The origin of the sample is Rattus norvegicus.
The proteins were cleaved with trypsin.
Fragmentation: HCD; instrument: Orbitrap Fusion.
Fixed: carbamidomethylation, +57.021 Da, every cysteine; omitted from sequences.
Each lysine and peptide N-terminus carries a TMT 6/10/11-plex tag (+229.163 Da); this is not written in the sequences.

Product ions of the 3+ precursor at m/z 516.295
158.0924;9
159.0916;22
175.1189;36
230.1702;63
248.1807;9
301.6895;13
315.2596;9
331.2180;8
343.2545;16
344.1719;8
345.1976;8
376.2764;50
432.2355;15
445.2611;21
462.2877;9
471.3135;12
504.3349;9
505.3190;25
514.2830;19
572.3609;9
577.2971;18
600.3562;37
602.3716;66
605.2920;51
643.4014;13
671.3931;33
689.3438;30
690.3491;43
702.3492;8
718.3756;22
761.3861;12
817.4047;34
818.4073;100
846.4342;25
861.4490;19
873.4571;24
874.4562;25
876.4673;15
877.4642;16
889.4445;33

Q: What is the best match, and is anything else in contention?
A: SQCLQVPEK
Confidence in the match: 99%

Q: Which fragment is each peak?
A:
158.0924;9 ?
159.0916;22 ?
175.1189;36 ?
230.1702;63 tag ion
248.1807;9 ?
301.6895;13 y3^2
315.2596;9 ?
331.2180;8 ?
343.2545;16 ?
344.1719;8 ?
345.1976;8 ?
376.2764;50 y1
432.2355;15 ?
445.2611;21 b2
462.2877;9 ?
471.3135;12 ?
504.3349;9 ?
505.3190;25 y2
514.2830;19 ?
572.3609;9 ?
577.2971;18 a3
600.3562;37 ?
602.3716;66 y3
605.2920;51 b3
643.4014;13 ?
671.3931;33 ?
689.3438;30 ?
690.3491;43 ?
702.3492;8 ?
718.3756;22 b4
761.3861;12 ?
817.4047;34 ?
818.4073;100 ?
846.4342;25 b5
861.4490;19 ?
873.4571;24 ?
874.4562;25 ?
876.4673;15 ?
877.4642;16 ?
889.4445;33 ?

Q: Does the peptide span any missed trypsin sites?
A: None were missed.

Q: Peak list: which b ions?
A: b2, b3, b4 and b5.